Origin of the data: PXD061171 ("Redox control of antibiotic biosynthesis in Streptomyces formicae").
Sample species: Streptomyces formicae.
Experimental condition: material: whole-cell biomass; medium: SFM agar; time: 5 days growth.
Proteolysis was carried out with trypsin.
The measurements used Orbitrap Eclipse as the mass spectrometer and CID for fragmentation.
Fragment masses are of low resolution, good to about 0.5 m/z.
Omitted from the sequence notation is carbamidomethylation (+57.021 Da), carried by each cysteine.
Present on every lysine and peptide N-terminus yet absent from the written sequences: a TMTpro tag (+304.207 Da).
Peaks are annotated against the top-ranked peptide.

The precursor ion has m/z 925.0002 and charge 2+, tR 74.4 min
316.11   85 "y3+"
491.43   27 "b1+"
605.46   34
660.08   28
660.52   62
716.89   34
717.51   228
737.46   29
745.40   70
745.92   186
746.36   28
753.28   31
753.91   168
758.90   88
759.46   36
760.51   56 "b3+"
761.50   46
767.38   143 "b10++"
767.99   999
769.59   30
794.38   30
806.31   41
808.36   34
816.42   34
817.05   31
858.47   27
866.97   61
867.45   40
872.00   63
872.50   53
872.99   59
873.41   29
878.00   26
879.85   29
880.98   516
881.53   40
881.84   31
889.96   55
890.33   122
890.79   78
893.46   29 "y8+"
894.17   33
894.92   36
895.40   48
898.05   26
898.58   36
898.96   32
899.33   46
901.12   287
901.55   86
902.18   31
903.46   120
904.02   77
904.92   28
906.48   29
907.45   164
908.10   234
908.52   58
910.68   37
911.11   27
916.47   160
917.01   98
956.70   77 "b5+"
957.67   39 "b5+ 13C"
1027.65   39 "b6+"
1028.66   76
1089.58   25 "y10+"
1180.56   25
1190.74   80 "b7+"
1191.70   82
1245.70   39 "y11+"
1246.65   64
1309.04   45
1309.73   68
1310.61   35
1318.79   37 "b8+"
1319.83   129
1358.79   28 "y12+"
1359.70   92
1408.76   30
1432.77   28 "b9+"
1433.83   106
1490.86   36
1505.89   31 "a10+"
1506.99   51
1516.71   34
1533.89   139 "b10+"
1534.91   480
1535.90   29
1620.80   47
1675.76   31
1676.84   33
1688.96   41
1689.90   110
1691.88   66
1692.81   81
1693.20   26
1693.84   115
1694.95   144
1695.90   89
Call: WLRPVAYQNTPEA
Confidence: high, 90%
Elemental formula: C79[13C]7H130N20[15N]2O23
Theoretical neutral mass: 1847.9855 Da
Precursor error: +0.2 ppm
Matched intensity: 11%
Cleavages seen: 9 of 12
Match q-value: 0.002
Protein match: 2,5-dioxovalerate dehydrogenase (KY5_1790c, A0A291Q5J3)
Observed mass: 1847.986 Da
Peptide ends: one end was not made by the enzyme
Residues whose order the peaks leave open: P4-V5, P11-A13